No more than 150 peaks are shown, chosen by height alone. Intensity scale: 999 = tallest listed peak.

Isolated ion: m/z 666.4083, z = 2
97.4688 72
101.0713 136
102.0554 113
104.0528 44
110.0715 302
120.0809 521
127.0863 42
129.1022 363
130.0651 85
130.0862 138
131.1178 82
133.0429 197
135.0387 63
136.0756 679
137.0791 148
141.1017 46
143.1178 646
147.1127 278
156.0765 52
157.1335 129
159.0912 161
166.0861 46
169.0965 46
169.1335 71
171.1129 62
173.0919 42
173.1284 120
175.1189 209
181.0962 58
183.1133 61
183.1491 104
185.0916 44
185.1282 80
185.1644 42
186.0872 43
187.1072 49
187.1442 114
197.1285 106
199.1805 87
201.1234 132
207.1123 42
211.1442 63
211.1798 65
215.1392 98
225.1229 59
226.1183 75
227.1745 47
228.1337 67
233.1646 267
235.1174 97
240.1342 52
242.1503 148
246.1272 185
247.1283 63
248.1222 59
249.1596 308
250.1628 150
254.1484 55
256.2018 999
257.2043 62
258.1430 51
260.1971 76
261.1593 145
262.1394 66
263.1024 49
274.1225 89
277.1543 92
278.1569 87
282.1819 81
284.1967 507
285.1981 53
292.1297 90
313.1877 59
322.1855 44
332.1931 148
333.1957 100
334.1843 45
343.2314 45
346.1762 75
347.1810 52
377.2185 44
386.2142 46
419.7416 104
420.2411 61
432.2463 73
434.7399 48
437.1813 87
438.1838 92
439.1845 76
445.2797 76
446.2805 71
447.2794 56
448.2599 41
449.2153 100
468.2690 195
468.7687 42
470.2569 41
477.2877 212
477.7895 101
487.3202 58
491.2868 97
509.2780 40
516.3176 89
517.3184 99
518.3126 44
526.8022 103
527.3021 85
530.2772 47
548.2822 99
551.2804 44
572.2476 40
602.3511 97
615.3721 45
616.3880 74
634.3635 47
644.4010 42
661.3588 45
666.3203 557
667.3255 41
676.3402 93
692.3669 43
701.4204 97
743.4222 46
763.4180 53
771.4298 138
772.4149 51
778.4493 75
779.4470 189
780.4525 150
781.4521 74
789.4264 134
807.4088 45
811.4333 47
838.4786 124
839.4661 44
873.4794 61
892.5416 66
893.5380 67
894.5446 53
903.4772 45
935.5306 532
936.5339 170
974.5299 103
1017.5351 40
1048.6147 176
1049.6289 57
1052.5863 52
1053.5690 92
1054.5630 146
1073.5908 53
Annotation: {"256.2018": "a2", "143.1178": "a1", "935.5306": "y8", "284.1967": "b2", "129.1022": "y1-H2O", "110.0715": "imm H", "147.1127": "y1", "468.2690": "y8^2", "1048.6147": "y9", "936.5339": "y8+i", "130.0862": "y1-NH3", "101.0713": "imm Q", "838.4786": "y7", "419.7416": "y7^2", "449.2153": "int. PHVD", "548.2822": "int. PHVDV", "602.3511": "y5", "701.4204": "y6", "676.3402": "int. PHVDVQ", "260.1971": "y2", "171.1129": "b1", "257.2043": "a2+i", "420.2411": "y7^2+i", "487.3202": "y4", "285.1981": "b2+i", "334.1843": "int. PHV", "468.7687": "y8^2+i"}
Proposed peptide: [+57.0215]-LILPHVDVQLK
Estimated confidence: very likely, 85%
Other candidates: n/a
PTMs: carbamidomethylation on the N-terminus | Monoisotopic mass: 1330.7973 Da | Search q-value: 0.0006 | From protein: Isocitrate dehydrogenase [NADP], mitochondrial (Idh2, P54071) | Neutral mass: 1330.802 Da | Residues whose order the peaks leave open: V8-Q9

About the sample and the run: organism=Mus musculus. Conditions of this sample: genotype: wild type. Digestion of the proteins employed trypsin. Spectra from Q Exactive Plus, fragmentation method HCD.